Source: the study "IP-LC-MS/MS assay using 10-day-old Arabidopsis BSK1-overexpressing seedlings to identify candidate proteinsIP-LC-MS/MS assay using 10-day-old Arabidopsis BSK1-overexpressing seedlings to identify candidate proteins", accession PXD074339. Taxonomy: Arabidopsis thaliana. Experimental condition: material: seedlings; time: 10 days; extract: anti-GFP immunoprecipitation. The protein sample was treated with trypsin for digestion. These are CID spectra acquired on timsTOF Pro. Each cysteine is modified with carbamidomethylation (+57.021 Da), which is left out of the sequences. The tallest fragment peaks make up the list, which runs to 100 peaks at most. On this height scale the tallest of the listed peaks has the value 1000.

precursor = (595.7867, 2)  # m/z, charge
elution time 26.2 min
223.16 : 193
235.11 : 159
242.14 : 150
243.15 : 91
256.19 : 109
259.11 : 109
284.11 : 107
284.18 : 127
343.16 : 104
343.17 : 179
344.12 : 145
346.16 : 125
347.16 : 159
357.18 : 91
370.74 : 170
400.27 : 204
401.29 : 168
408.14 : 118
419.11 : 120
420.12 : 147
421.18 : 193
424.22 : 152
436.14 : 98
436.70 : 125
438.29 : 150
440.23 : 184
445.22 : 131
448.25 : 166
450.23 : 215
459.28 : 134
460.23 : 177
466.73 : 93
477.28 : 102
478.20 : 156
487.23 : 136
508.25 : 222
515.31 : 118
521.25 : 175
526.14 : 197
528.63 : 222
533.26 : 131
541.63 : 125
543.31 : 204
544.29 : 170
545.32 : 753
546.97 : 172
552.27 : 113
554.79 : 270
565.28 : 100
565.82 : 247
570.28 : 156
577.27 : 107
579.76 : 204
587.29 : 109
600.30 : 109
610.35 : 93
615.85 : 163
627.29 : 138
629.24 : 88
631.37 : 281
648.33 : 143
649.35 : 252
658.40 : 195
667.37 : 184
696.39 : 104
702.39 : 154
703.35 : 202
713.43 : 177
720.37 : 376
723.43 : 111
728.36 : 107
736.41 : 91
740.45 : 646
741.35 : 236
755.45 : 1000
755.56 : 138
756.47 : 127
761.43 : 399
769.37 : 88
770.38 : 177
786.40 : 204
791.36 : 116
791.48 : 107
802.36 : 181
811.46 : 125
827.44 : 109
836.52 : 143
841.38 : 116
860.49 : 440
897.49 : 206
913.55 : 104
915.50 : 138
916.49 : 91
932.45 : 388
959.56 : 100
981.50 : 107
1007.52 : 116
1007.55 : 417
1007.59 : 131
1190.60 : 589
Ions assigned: y7 at 755.45 | y6 at 658.40 | b7 at 802.36 | b3-NH3 at 419.11 | a3 at 408.14 | b5-NH3 at 629.24
What it could be: {"QM(ox)CPIGVDVR": "90%"}
Modified residues: oxidation on M2
Elemental formula: C48H83N15O16S2
Explained intensity: 9%
From protein: Peroxidase 45 (PER45, Q96522)
Residues: 230-239
Protein's organism: Arabidopsis thaliana